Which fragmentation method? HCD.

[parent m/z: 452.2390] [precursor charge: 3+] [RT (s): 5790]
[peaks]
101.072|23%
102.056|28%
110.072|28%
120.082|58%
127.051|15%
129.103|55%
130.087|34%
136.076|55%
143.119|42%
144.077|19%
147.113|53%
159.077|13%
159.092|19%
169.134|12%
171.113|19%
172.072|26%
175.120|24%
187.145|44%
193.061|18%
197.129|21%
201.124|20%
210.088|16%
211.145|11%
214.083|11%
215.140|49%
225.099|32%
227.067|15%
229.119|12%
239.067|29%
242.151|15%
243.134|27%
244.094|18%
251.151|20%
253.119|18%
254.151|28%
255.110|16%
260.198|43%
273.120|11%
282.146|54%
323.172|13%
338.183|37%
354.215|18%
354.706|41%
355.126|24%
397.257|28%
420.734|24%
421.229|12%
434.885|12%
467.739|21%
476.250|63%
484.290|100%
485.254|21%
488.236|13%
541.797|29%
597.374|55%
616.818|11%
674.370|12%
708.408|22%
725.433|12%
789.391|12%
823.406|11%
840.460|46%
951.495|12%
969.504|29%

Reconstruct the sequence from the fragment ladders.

The precursor ion (m/z 452.2390, charge 3+) has a neutral mass of 1353.695 Da.

y ions in order from the C-terminus, measured from water plus a proton (19.018):
y1 147.113: +128.095 = K
y2 260.198: +113.085 = L/I
y3 397.257: +137.059 = H
y4 484.290: +87.033 = S
y5 597.374: +113.084 = L/I
y6 725.433: +128.059 = Q
y7 840.460: +115.027 = D
y8 969.504: +129.044 = E
The whole peptide (MH+) lies 385.20 above the last y ion, matching unidentified residues

From a start of one proton (1.007), the b ions read from the N-terminal end:
b2 172.072: +171.065 = maybe G + N; order not shown
b3 273.120: +101.048 = T

Given the precursor mass, the b ion at 273.120 and the y ion at 969.504 break bonds that are 113.09 apart: L/I

Reading, N- to C-terminus: [gap 171.065]TLEDQLSHLK (unresolved stretches are given as masses). L stands for leucine or isoleucine, which have the same mass.

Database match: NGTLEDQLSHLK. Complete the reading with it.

NG accounts for the 171.065 gap (calc. 171.064).
The whole peptide comes to 1353.689 Da, against 1353.695 measured.

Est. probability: 0.99
Assignments: y(1) at 147.113 | y(2) at 260.198 | y(3) at 397.257 | y(4) at 484.290 | y(5) at 597.374 | y(6) at 725.433 | y(7) at 840.460 | y(7)++ at 420.734 | y(8) at 969.504 | y(8)++ at 485.254 | y(9)++ at 541.797 | b(2) at 172.072 | b(3) at 273.120 | y(1)-H2O at 129.103 | y(1)-NH3 at 130.087 | y(6)-NH3 at 708.408 | y(6)-H2O++ at 354.215 | y(6)-NH3++ at 354.706 | y(8)-H2O at 951.495 | y(8)-H2O++ at 476.250 | b(3)-H2O at 255.110 | a(2) at 144.077 | int(GT) at 159.077 | int(TL-CO) at 187.145 | int(TL-H2O) at 197.129 | int(LS) at 201.124 | int(TL) at 215.140 | int(SH) at 225.099 | int(QL) at 242.151 | int(LE) at 243.134 | int(DQ) at 244.094 | int(HL) at 251.151 | int(LSH) at 338.183 | imm(Q) at 101.072 | imm(E) at 102.056 | imm(H) at 110.072